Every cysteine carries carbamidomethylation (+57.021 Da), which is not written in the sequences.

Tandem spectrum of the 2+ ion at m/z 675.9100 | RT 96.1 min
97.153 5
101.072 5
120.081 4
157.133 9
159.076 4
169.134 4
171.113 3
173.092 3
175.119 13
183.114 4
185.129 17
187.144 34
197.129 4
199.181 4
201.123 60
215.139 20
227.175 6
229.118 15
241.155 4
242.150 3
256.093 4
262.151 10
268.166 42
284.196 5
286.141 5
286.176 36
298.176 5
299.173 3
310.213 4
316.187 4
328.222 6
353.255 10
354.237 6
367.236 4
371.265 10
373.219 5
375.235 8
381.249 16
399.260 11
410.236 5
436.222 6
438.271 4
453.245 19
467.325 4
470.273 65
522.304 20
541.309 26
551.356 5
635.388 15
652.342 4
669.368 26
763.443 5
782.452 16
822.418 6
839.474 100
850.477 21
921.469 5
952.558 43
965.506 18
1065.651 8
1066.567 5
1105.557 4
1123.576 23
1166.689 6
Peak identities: 175.12 (y1); 373.22 (y3); 470.27 (y4); 541.31 (y5); 669.37 (y6); 782.45 (y7); 839.47 (y8); 952.56 (y9); 1065.65 (y10); 1166.69 (y11); 185.13 (b2); 286.18 (b3); 399.26 (b4); 453.25 (y4-17); 652.34 (y6-17); 268.17 (b3-18); 381.25 (b4-18); 551.36 (b6-18); 157.13 (a2); 371.27 (a4); 171.11 (int(LG)); 173.09 (int(AT)); 187.14 (int(TL-28)); 197.13 (int(TL-18)); 199.18 (int(LL-28)); 215.14 (int(TL)); 227.18 (int(LL)); 242.15 (int(LQ)); 284.20 (int(LLG)); 299.17 (int(GLQ)); 310.21 (int(TLL-18)); 328.22 (int(TLL)); 410.24 (int(LQAP)); 101.07 (immonium Q)
Assignment: LATLLGLQAPPTR (confidence 99%)
Mods: none | Calculated mass: 1349.8031 Da | Precursor mass error: +1.7 ppm | Explained intensity: 67% | Bonds covered: 10 of 12 | Protein: Eukaryotic translation initiation factor 3 subunit A (Eif3a, P23116) | Protein's organism: Mus musculus | Order not shown by the fragments: L1-A2, P11-T12
Likely co-fragmented peptide: DLGTDSQIFISR [z=2] - 229.12 (b2); 262.15 (y2); 286.14 (b3); 375.24 (y3); 522.30 (y4); 635.39 (y5); 763.44 (y6); 850.48 (y7); 965.51 (y8); 1123.58 (y10)

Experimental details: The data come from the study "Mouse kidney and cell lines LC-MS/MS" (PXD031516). Sample: Mus musculus. Sample details: genotype: wild type. The digestion used trypsin. Ions fragmented via HCD.